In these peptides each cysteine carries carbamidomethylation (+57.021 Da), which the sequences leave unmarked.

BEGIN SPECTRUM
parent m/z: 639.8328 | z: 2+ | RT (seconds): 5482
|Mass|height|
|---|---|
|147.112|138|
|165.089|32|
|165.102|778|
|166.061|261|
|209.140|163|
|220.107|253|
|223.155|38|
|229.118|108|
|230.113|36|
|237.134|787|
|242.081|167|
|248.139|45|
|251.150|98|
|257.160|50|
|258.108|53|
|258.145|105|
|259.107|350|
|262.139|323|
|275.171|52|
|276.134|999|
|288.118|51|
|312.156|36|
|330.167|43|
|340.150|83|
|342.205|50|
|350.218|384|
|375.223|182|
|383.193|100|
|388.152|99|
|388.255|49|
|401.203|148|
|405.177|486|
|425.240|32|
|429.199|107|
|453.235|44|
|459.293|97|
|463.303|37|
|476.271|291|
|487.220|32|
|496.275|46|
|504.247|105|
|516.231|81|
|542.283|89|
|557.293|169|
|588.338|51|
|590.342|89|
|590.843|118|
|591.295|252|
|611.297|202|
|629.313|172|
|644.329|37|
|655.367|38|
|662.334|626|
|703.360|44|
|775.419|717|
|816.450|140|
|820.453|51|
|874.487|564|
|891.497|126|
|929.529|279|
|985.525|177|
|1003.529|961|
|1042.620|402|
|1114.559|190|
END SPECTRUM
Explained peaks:
| m/z | ion |
|---|---|
| 147.112 | y1 +K |
| 262.139 | y2 +D |
| 375.223 | y3 +I |
| 476.271 | y4 +T |
| 591.295 | y5 +D |
| 662.334 | y6 +A |
| 775.419 | y7 +I |
| 874.487 | y8 +V |
| 1003.529 | y9 +E |
| 276.134 | b2 +FQ |
| 405.177 | b3 +E |
| 504.247 | b4 +V |
| 644.329 | y6-H2O |
| 985.525 | y9-H2O |
| 557.293 | y10-H2O²⁺ |
| 259.107 | b2-NH3 |
| 388.152 | b3-NH3 |
| 487.220 | b4-NH3 |
| 248.139 | a2 |
| 229.118 | internal EV |
| 230.113 | internal QE-CO |
| 258.108 | internal QE |
| 288.118 | internal ADT |
| 312.156 | internal DTI-H2O |
| 330.167 | internal DTI |
| 342.205 | internal EVI |
| 401.203 | internal IADT |
First choice: FQEVIADTIDK
Estimated confidence: 0.99
Other contenders: none found
Mods: none | Elemental formula: C57H91N13O20 | Bond coverage: 9 of 10 | Taxon: Bdellovibrio bacteriovorus | Observed mass: 1277.651 Da
Probable co-eluting peptide: VHLLLDEALQK, 2+, precursor 639.87. Ions: b2 237.134, y2 275.171, b3 350.218, y3 388.255, y4 459.293, b4 463.303, y5 588.338, y6 703.360, y7 816.450, b7 820.453, b8 891.497, y8 929.529, y9 1042.620

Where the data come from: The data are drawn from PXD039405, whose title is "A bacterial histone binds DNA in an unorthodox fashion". The sample: organism: Bdellovibrio bacteriovorus; material: cells; extract: whole cell extract; method: Q Exactive, HCD, 120 min gradient. The peptides result from digestion with trypsin. Note that fragmentation was by HCD.